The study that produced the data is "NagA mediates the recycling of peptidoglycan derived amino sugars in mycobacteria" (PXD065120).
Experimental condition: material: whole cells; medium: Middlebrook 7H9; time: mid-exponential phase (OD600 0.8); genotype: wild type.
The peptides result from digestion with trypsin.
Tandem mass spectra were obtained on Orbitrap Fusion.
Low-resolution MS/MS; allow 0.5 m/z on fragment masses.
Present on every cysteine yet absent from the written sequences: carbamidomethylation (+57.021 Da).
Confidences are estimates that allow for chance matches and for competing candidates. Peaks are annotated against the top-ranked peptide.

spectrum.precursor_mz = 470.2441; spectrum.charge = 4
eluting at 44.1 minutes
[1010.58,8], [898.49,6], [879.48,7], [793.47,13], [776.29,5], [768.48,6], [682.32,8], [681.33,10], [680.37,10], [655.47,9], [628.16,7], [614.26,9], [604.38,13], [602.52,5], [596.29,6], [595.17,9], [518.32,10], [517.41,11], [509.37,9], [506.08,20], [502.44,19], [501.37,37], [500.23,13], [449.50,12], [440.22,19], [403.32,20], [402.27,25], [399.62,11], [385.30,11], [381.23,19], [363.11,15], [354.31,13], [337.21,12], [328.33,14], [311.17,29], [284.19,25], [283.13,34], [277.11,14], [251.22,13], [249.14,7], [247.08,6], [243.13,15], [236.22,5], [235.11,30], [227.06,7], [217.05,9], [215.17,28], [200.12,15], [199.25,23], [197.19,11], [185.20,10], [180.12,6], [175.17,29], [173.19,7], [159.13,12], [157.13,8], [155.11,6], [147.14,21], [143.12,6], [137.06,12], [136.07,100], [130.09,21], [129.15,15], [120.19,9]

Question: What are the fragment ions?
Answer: 147.14 [y1], 284.19 [y2], 381.23 [y3], 518.32 [y4], 655.47 [y5], 328.33 [y5^2+], 768.48 [y6], 449.50 [y7^2+], 1010.58 [y8], 506.08 [y8^2+], 311.17 [b2], 440.22 [b3], 681.33 [b11^2+], 129.15 [y1-18], 130.09 [y1-17], 501.37 [y4-17], 879.48 [y7-18], 283.13 [a2], 500.23 [b12^3+ or y4-18], 120.19 [imm. F], 136.07 [imm. Y]

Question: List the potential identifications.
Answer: {"YFESVEIIELHHPHK": "99%"}

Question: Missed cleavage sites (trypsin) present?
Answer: No site was missed.

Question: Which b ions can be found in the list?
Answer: b2, b3 and b11.

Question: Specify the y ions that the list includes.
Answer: y1, y2, y3, y4, y5, y6, y7 and y8.

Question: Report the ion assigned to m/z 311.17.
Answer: The m/z 311.17 peak is b2, meaning the first 2 residues (YF), charge 1+.